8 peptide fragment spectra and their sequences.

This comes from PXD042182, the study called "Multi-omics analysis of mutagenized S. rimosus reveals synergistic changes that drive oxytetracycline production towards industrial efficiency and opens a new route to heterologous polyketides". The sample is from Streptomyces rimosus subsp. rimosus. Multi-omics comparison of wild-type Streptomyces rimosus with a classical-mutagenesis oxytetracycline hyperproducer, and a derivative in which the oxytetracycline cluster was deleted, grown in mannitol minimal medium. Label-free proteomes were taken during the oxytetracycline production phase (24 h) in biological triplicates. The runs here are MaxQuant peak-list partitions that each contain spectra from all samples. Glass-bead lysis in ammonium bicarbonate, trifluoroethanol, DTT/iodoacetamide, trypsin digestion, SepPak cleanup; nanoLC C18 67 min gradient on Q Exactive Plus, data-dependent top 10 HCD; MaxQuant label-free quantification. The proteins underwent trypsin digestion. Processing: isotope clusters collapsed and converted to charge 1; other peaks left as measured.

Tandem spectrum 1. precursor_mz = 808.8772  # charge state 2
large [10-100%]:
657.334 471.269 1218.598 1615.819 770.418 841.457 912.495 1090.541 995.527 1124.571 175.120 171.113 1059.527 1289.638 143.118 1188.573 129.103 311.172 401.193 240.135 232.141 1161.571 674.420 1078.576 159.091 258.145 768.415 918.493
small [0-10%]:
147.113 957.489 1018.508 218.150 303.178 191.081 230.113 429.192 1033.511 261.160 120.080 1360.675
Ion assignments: 175.120 y1 | 232.141 y2 | 303.178 y3 | 471.269 y5 | 657.334 y7 | 770.418 y8 | 841.457 y9 | 912.495 y10 | 1059.527 y11 | 1188.573 y12 | 429.192 b5 | 995.527 y11-CH4SO | 1124.571 y12-CH4SO | 401.193 a5 | 143.118 internal IG-CO | 171.113 internal IG | 240.135 internal PAA | 159.091 immonium W
Candidates, best first:
1. AGGGWEM(+15.99)AAIGEPAAGR (confidence 0.99)
Elemental formula: C68H105N21O23S | Calculated mass: 1615.7413 Da | Bond coverage: 10 of 16 | Protein match: Stress response protein SCP2 (yceC1, A0ABY3YVC0) | Species: Streptomyces rimosus

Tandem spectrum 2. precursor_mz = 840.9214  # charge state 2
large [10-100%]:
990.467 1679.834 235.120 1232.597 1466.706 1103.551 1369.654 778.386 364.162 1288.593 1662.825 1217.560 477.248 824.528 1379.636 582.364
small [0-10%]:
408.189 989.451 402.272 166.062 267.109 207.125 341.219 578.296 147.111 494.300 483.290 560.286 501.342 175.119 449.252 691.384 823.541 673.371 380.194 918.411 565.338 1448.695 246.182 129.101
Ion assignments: 147.111 y1 | 246.182 y2 | 918.411 b9 | 989.451 b10 | 1217.560 b12 | 1288.593 b13
Candidates, best first:
1. AGASEDHHIAVEAFVK (confidence 0.90)
Elemental formula: C74H113N21O24 | Calculated mass: 1679.8267 Da | Bond coverage: 6 of 15 | Protein match: 1,2-epoxyphenylacetyl-CoA isomerase (paaG2, A0ABY3Z040) | Species: Streptomyces rimosus
Apparently also in the isolation window: LTPHELPDYGNAPTR, 2+, precursor 840.92. Ions: 175.119 y1 | 449.252 b4 | 578.296 b5 | 691.384 b6 | 778.386 y7 | 990.467 y9 | 1103.551 y10 | 1232.597 y11 | 1369.654 y12 | 1466.706 y13

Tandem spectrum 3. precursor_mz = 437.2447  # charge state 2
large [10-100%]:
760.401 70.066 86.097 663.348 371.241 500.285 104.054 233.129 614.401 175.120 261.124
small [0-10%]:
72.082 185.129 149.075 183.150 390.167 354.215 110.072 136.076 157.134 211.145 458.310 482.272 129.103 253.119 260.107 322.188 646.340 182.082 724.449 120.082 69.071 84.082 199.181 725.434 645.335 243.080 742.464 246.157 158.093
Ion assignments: 175.120 y1 | 371.241 y3 | 500.285 y4 | 663.348 y5 | 760.401 y6 | 211.145 b2 | 158.093 y1-NH3 | 354.215 y3-NH3 | 482.272 y4-H2O | 645.335 y5-H2O | 183.150 a2 | 233.129 internal PY-CO | 261.124 internal PY | 390.167 internal PYE | 70.066 immonium P | 72.082 immonium V | 86.097 immonium L/I | 136.076 immonium Y
Candidates, best first:
1. IPYEPVR (confidence 0.98)
Elemental formula: C41H64N10O11 | Calculated mass: 872.4756 Da | Bond coverage: 5 of 6 | Protein match: Multifunctional 2-oxoglutarate metabolism enzyme (kgd, A0ABY3YYC2) | Species: Streptomyces rimosus

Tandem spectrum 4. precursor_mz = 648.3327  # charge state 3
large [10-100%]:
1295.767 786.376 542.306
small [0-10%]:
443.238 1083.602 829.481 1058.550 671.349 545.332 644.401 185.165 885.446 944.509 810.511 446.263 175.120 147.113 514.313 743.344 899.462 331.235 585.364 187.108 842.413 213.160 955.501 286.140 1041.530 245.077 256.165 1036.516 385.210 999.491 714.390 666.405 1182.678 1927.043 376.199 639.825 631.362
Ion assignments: 147.113 y1 | 331.235 y3 | 446.263 y4 | 545.332 y5 | 644.401 y6 | 829.481 y8 | 944.509 y9 | 1058.550 y10 | 443.238 b5 | 542.306 b6 | 671.349 b7 | 786.376 b8 | 885.446 b9 | 999.491 b10 | 1041.530 y10-NH3 | 514.313 a6 | 245.077 internal ED | 286.140 internal VDA | 385.210 internal VVDA
Candidates, best first:
1. RTGGAVEDVNDGQVVDAIK (confidence 0.99)
Elemental formula: C80H135N25O31 | Calculated mass: 1941.9756 Da | Bond coverage: 12 of 18 | Protein match: Threonine synthase (thrC3, A0ABY3Z0Q9) | Species: Streptomyces rimosus

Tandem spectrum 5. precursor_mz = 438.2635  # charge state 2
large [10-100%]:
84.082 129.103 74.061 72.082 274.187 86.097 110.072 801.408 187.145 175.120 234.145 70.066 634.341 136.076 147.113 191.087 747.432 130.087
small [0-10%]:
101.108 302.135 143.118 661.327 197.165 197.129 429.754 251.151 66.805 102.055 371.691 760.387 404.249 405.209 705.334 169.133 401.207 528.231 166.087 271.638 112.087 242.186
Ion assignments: 147.113 y1 | 234.145 y2 | 404.249 y4 | 634.341 y6 | 747.432 y7 | 242.186 b2 | 129.103 y1-H2O | 130.087 y1-NH3 | 101.108 a1 | 429.754 p-NH3 2+ | 302.135 internal TEA | 401.207 internal TEAV | 72.082 immonium V | 74.061 immonium T | 84.082 immonium K-NH3 | 86.097 immonium L/I | 102.055 immonium E
Candidates, best first:
1. KLTEAVSK (confidence 0.99)
Elemental formula: C38H70N10O13 | Calculated mass: 874.5124 Da | Bond coverage: 5 of 7 | Protein match: YncI copper-binding domain-containing protein (SRIMR7_19120, A0ABY3Z1V5) | Species: Streptomyces rimosus

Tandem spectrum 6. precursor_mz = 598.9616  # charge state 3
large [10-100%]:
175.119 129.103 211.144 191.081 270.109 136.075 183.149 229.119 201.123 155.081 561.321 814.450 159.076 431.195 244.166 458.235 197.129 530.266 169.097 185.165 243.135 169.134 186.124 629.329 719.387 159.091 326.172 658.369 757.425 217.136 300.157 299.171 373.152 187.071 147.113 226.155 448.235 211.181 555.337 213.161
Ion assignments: 175.119 y1 | 448.235 y3 | 561.321 y4 | 719.387 y6
Candidates, best first:
1. STTGAPFDLDASALLC(+57.02)R (confidence 0.90)
Elemental formula: C76H123N21O27S | Calculated mass: 1793.8618 Da | Bond coverage: 4 of 16 | Protein match: General stress protein 16U (yceD9, A0ABY3ZC75) | Species: Streptomyces rimosus

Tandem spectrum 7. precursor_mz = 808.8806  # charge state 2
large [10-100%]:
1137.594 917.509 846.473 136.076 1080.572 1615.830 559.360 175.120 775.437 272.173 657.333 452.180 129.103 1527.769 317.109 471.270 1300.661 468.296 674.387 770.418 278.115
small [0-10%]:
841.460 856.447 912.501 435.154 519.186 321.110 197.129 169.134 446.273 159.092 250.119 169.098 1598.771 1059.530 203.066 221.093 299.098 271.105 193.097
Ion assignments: 175.120 y1 | 446.273 y4 | 559.360 y5 | 674.387 y6 | 775.437 y7 | 846.473 y8 | 917.509 y9 | 1080.572 y10 | 1137.594 y11 | 1300.661 y12 | 203.066 b2 | 317.109 b4 | 299.098 b4-H2O | 519.186 b6-H2O | 193.097 internal GY-CO | 221.093 internal GY | 278.115 internal GGY | 136.076 immonium Y
Candidates, best first:
1. SDGGYGYAATDLSAIR (confidence 0.99)
Elemental formula: C69H105N19O26 | Calculated mass: 1615.7478 Da | Bond coverage: 11 of 15 | Protein match: Arginine--tRNA ligase (argS3, A0ABY3Z4H3) | Species: Streptomyces rimosus

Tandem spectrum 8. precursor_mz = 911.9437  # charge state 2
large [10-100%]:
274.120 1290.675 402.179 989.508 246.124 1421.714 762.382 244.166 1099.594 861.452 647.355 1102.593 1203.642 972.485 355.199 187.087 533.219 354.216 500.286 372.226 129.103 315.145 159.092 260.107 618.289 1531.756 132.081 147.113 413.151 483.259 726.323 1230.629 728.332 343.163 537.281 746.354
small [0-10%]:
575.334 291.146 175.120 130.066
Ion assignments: 147.113 y1 | 244.166 y2 | 372.226 y3 | 500.286 y4 | 647.355 y5 | 762.382 y6 | 861.452 y7 | 989.508 y8 | 1102.593 y9 | 1203.642 y10 | 1290.675 y11 | 1421.714 y12 | 274.120 b2 | 402.179 b3 | 533.219 b4 | 129.103 y1-H2O | 354.216 y3-H2O | 355.199 y3-NH3 | 483.259 y4-NH3 | 972.485 y8-NH3 | 1531.756 y13-H2O | 246.124 a2 | 260.107 internal QM | 315.145 internal WQ | 343.163 internal QVD | 159.092 immonium W
Candidates, best first:
1. SWQMSTIQVDFQQPK (confidence 0.99)
Elemental formula: C81H123N21O25S | Calculated mass: 1821.8720 Da | Bond coverage: 13 of 14 | Protein match: Threonine--tRNA ligase (thrS1, A0ABY3ZA50) | Species: Streptomyces rimosus